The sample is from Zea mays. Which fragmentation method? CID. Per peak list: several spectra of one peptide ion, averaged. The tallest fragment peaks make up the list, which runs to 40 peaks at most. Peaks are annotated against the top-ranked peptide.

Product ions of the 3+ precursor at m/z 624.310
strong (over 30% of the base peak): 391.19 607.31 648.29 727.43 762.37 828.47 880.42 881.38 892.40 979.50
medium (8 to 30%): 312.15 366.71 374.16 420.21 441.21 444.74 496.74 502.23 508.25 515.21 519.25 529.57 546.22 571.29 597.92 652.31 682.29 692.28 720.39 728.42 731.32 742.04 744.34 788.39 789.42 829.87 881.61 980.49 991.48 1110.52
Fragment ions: 374.16: y3-NH3; 391.19: y3; 502.23: y4-NH3; 508.25: int(HEQL); 519.25: y4; 607.31: b5; 648.29: y5; 720.39: b6; 744.34: y6-NH3; 829.87: y13++; 880.42: b7; 892.40: y7; 979.50: b8; 980.49: b8 isotope; 991.48: y8; 1110.52: b9
Peptide candidates:
- LVHEQLC[+57.0215]VMLEQSER	0.99
Molecular formula: C78H131N23O26S2
Cleavages seen: 9 of 14